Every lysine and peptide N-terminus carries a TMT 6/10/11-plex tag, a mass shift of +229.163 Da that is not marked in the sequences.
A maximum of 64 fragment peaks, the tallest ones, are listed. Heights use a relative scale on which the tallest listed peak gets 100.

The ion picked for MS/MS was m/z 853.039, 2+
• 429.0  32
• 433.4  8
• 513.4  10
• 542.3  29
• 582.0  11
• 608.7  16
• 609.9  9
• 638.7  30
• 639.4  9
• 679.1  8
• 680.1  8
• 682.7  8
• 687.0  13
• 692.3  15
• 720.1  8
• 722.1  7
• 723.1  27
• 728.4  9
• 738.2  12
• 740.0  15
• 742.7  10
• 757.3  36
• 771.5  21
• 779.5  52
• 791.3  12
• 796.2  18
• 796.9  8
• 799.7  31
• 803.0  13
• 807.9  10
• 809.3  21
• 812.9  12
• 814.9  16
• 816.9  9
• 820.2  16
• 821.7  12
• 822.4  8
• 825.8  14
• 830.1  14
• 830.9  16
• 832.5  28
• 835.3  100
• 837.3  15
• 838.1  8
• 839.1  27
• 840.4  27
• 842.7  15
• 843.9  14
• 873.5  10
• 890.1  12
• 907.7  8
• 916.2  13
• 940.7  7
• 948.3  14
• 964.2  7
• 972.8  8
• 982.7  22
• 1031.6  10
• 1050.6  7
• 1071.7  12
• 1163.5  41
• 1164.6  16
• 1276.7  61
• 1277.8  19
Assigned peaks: 429.0 y4; 542.3 y5 +L; 948.3 y9; 757.3 b5; 1163.5 b9; 1276.7 b10 +L; 1164.6 b9 isotope; 1277.8 b10 isotope
Candidates:
1. LLSLTPPLVLPALE [55%]
2. other [45%]
Neutral mass: 1704.063 Da

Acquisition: Organism(s): Homo sapiens. Sample conditions: strain: WM3918; material: melanoma cells; genotype: CRKL overexpression; extract: anti-V5 immunoprecipitation; multiplexed groups: V5-tagged CRKL bait (6 replicates) and untagged CRKL control (5 replicates). The enzyme used for digestion was trypsin. The measurements used Orbitrap Fusion Lumos as the mass spectrometer and CID for fragmentation. Fragment m/z values are accurate only to about 0.5.